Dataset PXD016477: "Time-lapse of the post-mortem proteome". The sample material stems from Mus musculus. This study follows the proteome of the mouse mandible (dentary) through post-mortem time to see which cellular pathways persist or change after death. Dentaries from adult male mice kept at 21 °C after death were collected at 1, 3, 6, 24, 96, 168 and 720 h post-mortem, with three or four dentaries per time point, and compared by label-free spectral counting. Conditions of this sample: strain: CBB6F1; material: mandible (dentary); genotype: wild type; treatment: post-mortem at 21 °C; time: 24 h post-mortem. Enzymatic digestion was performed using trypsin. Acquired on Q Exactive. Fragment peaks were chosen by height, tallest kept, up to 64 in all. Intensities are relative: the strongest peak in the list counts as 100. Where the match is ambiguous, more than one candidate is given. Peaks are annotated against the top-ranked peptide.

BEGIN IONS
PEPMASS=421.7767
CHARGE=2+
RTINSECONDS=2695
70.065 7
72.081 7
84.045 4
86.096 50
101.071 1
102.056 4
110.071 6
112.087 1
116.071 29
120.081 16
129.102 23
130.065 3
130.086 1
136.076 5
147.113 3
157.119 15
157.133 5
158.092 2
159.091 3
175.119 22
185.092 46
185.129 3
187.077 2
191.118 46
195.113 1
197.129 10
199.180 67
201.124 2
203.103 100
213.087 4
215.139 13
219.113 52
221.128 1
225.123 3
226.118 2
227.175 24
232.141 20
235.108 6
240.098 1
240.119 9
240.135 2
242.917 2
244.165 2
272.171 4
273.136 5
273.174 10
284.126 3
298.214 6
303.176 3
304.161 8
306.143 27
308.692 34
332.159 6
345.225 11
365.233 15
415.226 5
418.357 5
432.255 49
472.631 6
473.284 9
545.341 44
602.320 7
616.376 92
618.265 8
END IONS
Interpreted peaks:
84.045 → E-H2O immonium
86.096 → L/I immonium
102.056 → E immonium
112.087 → R-NH3 immonium
157.133 → internal IA-CO
158.092 → y(1)-NH3
175.119 → y(1)
185.129 → internal IA
199.180 → a(2)
227.175 → b(2)
273.174 → y(4)(2+)
298.214 → b(3)
304.161 → y(2)
308.692 → y(5)(2+)
365.233 → y(6)(2+)
415.226 → y(3)-NH3
432.255 → y(3)
545.341 → y(4)
616.376 → y(5)
Possible peptides: {"LIALKER": "secure, 99%"}
Formula: C38H71N11O10 | Monoisotopic mass: 841.5385 Da | Mass error: +0.4 ppm | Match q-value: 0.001 | Source protein: Troponin T, fast skeletal muscle (Tnnt3, Q9QZ47) | Protein's organism: Mus musculus | Neutral mass: 841.539 Da | Specificity: one end was not made by the enzyme | Order taken from the database: none